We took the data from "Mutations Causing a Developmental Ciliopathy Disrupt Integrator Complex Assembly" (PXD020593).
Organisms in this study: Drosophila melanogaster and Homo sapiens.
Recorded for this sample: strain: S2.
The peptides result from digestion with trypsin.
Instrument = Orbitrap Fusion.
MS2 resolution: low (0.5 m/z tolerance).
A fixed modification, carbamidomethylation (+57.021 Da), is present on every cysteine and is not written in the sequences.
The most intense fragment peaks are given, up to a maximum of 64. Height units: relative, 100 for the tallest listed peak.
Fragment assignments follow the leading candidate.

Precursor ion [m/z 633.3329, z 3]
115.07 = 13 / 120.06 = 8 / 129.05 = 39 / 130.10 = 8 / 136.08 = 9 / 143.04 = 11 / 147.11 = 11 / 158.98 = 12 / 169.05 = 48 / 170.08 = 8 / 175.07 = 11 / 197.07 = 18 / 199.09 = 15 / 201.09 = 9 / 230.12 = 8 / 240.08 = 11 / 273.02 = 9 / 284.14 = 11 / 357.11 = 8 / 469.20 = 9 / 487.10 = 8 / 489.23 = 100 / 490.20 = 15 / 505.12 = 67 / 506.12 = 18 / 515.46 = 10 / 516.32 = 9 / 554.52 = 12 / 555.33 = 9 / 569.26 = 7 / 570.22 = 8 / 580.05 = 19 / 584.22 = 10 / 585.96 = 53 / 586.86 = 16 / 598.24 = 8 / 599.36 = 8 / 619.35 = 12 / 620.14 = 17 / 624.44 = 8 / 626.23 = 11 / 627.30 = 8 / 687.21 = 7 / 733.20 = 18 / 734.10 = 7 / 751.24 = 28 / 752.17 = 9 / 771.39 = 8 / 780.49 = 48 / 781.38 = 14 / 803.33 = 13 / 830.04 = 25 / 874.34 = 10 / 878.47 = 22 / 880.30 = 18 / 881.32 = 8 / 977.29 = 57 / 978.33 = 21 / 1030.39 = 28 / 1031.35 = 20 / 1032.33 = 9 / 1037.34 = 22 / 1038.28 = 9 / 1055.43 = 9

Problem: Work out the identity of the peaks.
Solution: 505.12 y5; 585.96 y17^3+; 780.49 y15^2+; 129.05 y1-H2O; 1030.39 y10; 830.04 y16^2+; 878.47 y17^2+; 1031.35 y10 iso1; 580.05 y11^2+ or y17-H2O^3+; 733.20 y7; 506.12 y5 iso1; 620.14 y6; 115.07 a2; 147.11 y1; 143.04 b2; 240.08 b3; 771.39 y15-H2O^2+; 487.10 y5-H2O; 734.10 y7 iso1

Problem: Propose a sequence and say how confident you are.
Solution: AAPVSNAEKPTVLDPSSSK
Assignment confidence: near certain, 99%

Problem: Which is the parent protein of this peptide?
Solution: FI18136p1 (Dmel\CG12877, Q2PDP6, Drosophila melanogaster), residues 564 to 582; number of other genes with the same peptide: 1.

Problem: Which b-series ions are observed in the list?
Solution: b2 and b3.

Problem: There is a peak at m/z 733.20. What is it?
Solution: The signal at m/z 733.20 is annotated y7: the last 7 residues (LDPSSSK), charge 1+.

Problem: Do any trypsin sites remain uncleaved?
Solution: The peptide contains none.